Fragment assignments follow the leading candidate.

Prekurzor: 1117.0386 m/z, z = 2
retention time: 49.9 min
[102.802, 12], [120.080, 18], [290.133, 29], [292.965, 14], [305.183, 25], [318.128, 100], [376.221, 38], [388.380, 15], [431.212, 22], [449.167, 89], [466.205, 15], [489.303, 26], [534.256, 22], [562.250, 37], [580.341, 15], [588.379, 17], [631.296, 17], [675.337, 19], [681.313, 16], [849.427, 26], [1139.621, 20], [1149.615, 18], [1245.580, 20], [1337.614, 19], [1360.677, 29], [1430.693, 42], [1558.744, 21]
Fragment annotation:
mz,ion
305.183,y3
376.221,y4
489.303,y5
588.379,y6
1430.693,y13
1558.744,y14
318.128,b2
449.167,b3
562.250,b4
675.337,b5
290.133,a2
534.256,a4
431.212,int. WMI
Top candidate: MWMILQADEPEDWVIATGK (0.99)
Elemental formula: C101H153N23O30S2
Mass error: +1.4 ppm
Matched intensity: 66%
Backbone bonds with an ion: 9 of 18
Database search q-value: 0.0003
Protein: GDP-mannose 4,6-dehydratase (gmd, F0R9U1)
Position in protein: 239-257
Species: Cellulophaga lytica
Measured neutral mass: 2232.063 Da
Termini: one end was not made by the enzyme

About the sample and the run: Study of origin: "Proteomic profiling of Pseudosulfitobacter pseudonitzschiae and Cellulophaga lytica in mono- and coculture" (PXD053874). The study covers Cellulophaga lytica and Pseudosulfitobacter pseudonitzschiae. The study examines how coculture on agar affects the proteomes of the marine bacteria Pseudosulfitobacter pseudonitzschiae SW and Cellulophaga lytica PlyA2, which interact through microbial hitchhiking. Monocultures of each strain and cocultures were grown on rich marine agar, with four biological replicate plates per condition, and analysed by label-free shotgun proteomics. Sample conditions: material: cells from agar colonies; medium: RMAR agar (1.2% agar). The protease here was trypsin. Precursors were fragmented using HCD; instrument: Orbitrap Exploris 480.